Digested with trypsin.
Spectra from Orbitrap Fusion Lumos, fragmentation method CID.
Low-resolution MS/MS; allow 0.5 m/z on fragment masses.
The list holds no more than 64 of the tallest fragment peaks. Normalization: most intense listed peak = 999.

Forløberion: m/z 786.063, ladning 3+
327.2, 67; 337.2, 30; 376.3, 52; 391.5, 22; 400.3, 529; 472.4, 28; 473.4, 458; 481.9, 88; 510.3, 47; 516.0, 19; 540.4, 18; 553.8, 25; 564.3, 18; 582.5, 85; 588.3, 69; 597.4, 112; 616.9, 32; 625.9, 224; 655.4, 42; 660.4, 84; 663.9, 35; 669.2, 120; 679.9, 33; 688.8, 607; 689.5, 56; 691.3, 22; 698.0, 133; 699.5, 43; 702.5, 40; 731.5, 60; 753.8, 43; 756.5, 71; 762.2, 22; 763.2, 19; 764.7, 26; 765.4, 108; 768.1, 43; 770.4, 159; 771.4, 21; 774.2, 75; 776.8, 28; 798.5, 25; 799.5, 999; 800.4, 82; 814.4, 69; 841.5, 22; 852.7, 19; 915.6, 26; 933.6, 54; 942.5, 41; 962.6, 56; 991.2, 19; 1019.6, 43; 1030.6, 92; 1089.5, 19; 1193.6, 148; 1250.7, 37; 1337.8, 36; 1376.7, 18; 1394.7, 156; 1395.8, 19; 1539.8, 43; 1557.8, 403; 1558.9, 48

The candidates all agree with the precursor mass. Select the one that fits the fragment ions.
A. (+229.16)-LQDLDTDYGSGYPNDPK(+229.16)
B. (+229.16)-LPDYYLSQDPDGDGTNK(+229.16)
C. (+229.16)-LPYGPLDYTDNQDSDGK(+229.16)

(A)
Count the b and y ions that match: 23 for A, 2 for B and 4 for C.

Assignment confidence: 99%
Annotation: y1 at 376.3, y5 2+ at 400.3, y2 at 473.4, y6 2+ at 481.9, y7 2+ at 510.3, y8 2+ at 553.8, y9 2+ at 582.5, b8 2+ at 597.4, b9-H2O 2+ at 616.9, b9 2+ at 625.9, b10-H2O 2+ at 660.4, y10 2+ at 663.9, b10 2+ at 669.2, b11-H2O 2+ at 688.8, b11 2+ at 698.0, b4 at 699.5, y4 at 702.5, b12-H2O 2+ at 770.4, y5 at 799.5, y5 M+1 at 800.4, b5 at 814.4, b6 at 915.6, b15-H2O 2+ at 933.6, b15 2+ at 942.5, y6 at 962.6, y7 at 1019.6, b7 at 1030.6, b8 at 1193.6, b9 at 1250.7, b10 at 1337.8, b11-H2O at 1376.7, b11 at 1394.7, b11 M+1 at 1395.8, b12-H2O at 1539.8, b12 at 1557.8, b12 M+1 at 1558.9